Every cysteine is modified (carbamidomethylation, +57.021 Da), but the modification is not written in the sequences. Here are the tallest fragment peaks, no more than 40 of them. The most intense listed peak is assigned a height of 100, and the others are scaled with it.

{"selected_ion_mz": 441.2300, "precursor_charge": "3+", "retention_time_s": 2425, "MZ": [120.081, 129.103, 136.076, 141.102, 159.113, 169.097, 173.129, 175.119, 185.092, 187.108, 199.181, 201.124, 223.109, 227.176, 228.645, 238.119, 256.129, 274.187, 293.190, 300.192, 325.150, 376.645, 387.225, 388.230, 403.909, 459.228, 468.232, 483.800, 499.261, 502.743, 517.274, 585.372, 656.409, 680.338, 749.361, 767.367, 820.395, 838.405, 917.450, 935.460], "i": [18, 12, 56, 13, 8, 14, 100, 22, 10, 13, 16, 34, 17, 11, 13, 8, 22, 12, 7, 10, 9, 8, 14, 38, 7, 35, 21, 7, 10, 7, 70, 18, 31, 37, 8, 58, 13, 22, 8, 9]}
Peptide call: SLVSPASYENVR (firm)
Mass error: +0.6 ppm
Intensity explained: 79%
Backbone bonds with an ion: 10 of 11
Protein: Ras-related C3 botulinum toxin substrate 2 (RAC2, P15153)
Species: Homo sapiens
Neutral mass: 1320.668 Da
Residues whose order the peaks leave open: S1-L2
Peak assignments: y1 (175.12) | y2 (274.19) | y3 (388.23) | y4 (517.27) | y5 (680.34) | y6 (767.37) | y7 (838.41) | y8 (935.46) | y8^2 (468.23) | b2 (201.12) | b3 (300.19) | b4 (387.23) | y4-18 (499.26) | y6-18 (749.36) | y7-18 (820.40) | y8-18 (917.45) | y8-18^2 (459.23) | y9-18^2 (502.74) | a2 (173.13) | internal-PA-28 (141.10) | internal-VS-28 (159.11) | internal-PA (169.10) | internal-SP (185.09) | internal-VS (187.11) | internal-SPA-18 (238.12) | internal-SPA (256.13) | immonium Y (136.08)

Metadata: In terms of species, the sample is from Homo sapiens. The fragmentation method was HCD.